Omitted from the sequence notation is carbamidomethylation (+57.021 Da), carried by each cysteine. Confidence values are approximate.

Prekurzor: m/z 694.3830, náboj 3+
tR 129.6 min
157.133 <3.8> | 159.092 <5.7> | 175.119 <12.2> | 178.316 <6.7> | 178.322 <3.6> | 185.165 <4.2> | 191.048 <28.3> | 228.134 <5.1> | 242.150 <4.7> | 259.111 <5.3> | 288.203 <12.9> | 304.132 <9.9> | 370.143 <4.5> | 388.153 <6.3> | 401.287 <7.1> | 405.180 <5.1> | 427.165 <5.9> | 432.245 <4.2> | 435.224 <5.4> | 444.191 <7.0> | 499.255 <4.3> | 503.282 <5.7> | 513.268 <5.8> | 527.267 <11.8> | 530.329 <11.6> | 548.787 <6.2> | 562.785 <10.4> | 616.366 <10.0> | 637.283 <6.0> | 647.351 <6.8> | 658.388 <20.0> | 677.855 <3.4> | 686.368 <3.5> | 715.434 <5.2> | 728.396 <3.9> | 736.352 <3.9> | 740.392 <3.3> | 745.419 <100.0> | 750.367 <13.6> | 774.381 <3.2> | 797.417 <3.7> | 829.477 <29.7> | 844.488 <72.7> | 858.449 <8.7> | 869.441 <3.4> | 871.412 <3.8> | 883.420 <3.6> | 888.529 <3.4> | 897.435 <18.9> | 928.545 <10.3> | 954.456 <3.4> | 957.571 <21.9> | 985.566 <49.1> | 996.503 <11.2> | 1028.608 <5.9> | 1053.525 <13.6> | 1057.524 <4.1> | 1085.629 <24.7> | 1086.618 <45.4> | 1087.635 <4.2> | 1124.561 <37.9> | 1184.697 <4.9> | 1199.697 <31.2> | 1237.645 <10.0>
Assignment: AWQHNVFIGALVSQELIR (prob. 99%)
Modifications: none
Formula: C96H149N27O25
Calculated monoisotopic mass: 2080.1218 Da
Intensity explained: 51%
Cleavages seen: 13 of 17
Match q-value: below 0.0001
Order taken from the database: A1-N5
What each peak is:
* 159.092 = imm W
* 175.119 = y1
* 242.150 = IGA internal
* 288.203 = y2
* 401.287 = y3
* 527.267 = b9++
* 530.329 = y4
* 562.785 = b10++
* 637.283 = b5
* 658.388 = y5
* 728.396 = y6-NH3
* 736.352 = b6
* 745.419 = y6
* 844.488 = y7
* 883.420 = b7
* 957.571 = y8
* 996.503 = b8
* 1028.608 = y9
* 1053.525 = b9
* 1085.629 = y10
* 1124.561 = b10
* 1237.645 = b11

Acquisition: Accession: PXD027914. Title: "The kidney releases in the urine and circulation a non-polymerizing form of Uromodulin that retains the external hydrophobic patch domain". Sample details: organism: Homo sapiens; method: Orbitrap Fusion Lumos, trypsin digest, EThcD. The proteins underwent trypsin digestion. The experiment used HCD for fragmentation.